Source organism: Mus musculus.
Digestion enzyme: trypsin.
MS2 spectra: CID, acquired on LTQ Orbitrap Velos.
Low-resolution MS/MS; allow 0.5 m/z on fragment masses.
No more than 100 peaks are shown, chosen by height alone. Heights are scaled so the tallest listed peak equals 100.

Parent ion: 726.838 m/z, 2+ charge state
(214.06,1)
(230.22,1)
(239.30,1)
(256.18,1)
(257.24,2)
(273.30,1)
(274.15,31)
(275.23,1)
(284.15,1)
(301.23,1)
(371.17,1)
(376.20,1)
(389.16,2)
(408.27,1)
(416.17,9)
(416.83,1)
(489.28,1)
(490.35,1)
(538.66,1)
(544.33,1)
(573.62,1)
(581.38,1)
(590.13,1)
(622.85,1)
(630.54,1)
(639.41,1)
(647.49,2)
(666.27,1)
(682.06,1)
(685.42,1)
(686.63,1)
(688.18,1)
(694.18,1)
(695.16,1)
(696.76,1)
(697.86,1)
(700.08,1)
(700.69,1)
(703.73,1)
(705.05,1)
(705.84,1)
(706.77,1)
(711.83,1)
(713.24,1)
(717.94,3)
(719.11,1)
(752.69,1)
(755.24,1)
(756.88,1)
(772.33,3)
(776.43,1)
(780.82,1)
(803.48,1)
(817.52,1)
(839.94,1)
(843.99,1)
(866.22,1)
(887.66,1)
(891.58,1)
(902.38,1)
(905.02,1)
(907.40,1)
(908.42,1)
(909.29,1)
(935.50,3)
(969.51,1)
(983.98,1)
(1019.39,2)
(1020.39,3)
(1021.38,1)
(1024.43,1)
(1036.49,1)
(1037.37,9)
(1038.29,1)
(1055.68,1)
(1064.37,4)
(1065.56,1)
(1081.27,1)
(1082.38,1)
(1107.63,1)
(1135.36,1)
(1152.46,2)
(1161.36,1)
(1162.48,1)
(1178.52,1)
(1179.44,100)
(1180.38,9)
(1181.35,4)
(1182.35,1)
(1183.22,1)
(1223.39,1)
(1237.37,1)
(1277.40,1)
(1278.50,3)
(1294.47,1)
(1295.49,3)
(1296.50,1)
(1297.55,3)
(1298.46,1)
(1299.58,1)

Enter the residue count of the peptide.
9 residues long.

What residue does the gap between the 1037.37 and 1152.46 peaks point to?
The interval measures 115.09 and matches aspartate (D), residue mass 115.03.

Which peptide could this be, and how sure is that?
1. [TMT6plex]-ADQC[Nethylmaleimide]YEDVR (99%)

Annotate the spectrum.
y2 at 274.15; b2 at 416.17; p-H2O++ at 717.94; b4 at 772.33; b5 at 935.50; y7-NH3 at 1020.39; y7-NH3 iso1 at 1021.38; y7 at 1037.37; y7 iso1 at 1038.29; b6 at 1064.37; b6 iso1 at 1065.56; y8 at 1152.46; b7 at 1179.44; b7 iso1 at 1180.38; b8 at 1278.50

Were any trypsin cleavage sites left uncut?
Count: 0.

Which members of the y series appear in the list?
y2, y7 and y8.